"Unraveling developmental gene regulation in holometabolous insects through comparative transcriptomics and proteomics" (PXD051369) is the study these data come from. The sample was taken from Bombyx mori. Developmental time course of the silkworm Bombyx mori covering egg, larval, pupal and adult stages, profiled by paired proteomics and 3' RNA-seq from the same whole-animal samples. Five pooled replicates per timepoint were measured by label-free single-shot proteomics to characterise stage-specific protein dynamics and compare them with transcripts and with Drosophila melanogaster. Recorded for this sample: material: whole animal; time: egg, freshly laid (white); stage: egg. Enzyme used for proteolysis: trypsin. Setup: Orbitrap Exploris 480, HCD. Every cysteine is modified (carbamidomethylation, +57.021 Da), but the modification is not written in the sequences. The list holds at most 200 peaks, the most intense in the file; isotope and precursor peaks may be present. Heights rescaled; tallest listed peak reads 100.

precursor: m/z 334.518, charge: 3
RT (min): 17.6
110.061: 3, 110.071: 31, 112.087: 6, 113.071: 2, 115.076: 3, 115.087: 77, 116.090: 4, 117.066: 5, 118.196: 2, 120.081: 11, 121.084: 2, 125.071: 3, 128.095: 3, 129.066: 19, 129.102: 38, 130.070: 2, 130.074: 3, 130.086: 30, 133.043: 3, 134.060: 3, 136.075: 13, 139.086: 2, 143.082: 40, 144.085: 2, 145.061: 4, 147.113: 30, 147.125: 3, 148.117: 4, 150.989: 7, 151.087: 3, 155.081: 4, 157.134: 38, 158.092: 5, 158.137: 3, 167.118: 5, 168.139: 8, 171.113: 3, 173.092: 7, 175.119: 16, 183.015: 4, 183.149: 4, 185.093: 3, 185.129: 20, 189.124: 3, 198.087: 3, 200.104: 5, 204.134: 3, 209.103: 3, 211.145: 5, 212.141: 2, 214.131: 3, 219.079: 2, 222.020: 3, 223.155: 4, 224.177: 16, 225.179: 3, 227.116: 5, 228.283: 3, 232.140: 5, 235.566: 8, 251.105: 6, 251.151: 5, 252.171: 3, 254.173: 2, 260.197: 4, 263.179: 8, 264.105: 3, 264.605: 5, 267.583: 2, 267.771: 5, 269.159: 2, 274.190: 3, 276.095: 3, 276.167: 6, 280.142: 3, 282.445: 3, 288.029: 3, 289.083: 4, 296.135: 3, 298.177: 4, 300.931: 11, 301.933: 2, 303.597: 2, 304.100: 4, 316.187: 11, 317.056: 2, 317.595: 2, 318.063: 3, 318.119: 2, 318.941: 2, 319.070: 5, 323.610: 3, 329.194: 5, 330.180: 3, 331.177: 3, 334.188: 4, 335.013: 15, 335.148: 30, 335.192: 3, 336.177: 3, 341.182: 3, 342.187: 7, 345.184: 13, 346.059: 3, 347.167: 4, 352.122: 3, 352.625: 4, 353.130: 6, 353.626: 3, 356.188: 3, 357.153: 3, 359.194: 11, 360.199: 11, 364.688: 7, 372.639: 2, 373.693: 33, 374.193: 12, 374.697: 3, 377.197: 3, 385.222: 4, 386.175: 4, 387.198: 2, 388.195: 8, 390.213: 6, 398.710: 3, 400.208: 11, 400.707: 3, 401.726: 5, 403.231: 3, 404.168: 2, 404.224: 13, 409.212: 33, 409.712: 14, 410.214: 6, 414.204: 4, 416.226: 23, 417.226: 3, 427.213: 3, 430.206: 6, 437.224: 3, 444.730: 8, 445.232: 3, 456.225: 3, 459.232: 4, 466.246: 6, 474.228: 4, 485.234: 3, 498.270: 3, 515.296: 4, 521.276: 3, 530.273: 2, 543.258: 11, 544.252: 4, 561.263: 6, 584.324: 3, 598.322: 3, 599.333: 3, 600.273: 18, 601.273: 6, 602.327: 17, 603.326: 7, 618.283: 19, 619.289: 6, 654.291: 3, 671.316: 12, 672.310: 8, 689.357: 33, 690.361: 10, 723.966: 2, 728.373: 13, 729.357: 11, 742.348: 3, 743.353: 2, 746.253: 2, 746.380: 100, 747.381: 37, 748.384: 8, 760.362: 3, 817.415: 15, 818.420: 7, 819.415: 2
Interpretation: IAAGSSRPDK
Conf.: 0.99
PTMs: none; Molecular formula: C41H72N14O15; Theoretical neutral mass: 1000.5302 Da; Explained intensity: 42%; Bond coverage: 8 of 9; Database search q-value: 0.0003; Protein: Trifunctional enzyme subunit alpha, mitochondrial (692820, Q2F686); Residues: 482-491; Organism: Bombyx mori; Order not shown by the fragments: P8-D9
Annotated peaks: 112.087 = imm(R-NH3); 129.102 = y1-H2O; 130.086 = y1-NH3; 147.113 = y1; 148.117 = y1 M+1; 157.134 = a2; 158.137 = a2 M+1; 167.118 = b2-H2O; 185.129 = b2; 200.104 = int(AAG); 336.177 = y6-H2O 2+; 341.182 = y3-H2O; 345.184 = y6 2+; 359.194 = y3; 364.688 = y7-H2O 2+; 373.693 = y7 2+; 374.193 = y7 2+ M+1; 374.697 = y7 2+ M+2; 388.195 = int(GSSR); 400.208 = y8-H2O 2+; 400.707 = y8-H2O 2+ M+1; 409.212 = y8 2+; 409.712 = y8 2+ M+1; 410.214 = y8 2+ M+2; 444.730 = y9 2+; 445.232 = y9 2+ M+1; 498.270 = y4-NH3; 515.296 = y4; 602.327 = y5; 603.326 = y5 M+1; 689.357 = y6; 690.361 = y6 M+1; 728.373 = y7-H2O; 729.357 = y7-NH3; 746.380 = y7; 747.381 = y7 M+1; 748.384 = y7 M+2; 817.415 = y8; 818.420 = y8 M+1